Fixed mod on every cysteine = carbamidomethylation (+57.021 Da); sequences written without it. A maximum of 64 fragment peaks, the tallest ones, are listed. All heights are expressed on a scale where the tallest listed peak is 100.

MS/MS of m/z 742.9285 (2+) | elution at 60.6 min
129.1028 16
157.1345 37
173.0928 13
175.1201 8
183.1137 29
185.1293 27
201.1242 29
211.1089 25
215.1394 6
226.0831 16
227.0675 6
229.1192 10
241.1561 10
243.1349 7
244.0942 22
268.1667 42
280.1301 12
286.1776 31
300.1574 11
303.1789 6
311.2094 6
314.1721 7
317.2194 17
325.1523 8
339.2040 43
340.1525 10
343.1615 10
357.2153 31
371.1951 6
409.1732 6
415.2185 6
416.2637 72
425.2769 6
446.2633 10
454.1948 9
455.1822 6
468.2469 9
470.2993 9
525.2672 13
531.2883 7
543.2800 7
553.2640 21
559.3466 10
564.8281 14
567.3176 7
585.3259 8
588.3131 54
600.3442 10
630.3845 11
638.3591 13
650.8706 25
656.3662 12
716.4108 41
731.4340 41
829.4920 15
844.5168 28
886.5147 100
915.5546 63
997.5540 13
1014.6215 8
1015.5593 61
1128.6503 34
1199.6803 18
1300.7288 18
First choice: AITALEGLKGDLAGR [0.99]
Modifications: none
Formula: C64H113N19O21
Theoretical neutral mass: 1483.8358 Da
Explained intensity: 65%
Source protein: Creatine kinase S-type, mitochondrial (CKMT2, P17540)
Residues: 192-206
Protein's organism: Homo sapiens
Precursor neutral mass: 1483.842 Da
What each peak is:
175.1201 y1
303.1789 y3
416.2637 y4
531.2883 y5
588.3131 y6
716.4108 y7
829.4920 y8
886.5147 y9
1015.5593 y10
1128.6503 y11
564.8281 y11++
1199.6803 y12
600.3442 y12++
1300.7288 y13
650.8706 y13++
185.1293 b2
286.1776 b3
357.2153 b4
470.2993 b5
656.3662 b7
997.5540 y10-H2O
268.1667 b3-H2O
339.2040 b4-H2O
638.3591 b7-H2O
157.1345 a2
173.0928 int. TA
201.1242 int. DL-CO
215.1394 int. IT
229.1192 int. DL
243.1349 int. LE
300.1574 int. LEG
314.1721 int. ALE
371.1951 int. ALEG
415.2185 int. TALE

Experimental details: Organism: Homo sapiens. Note that fragmentation was by HCD.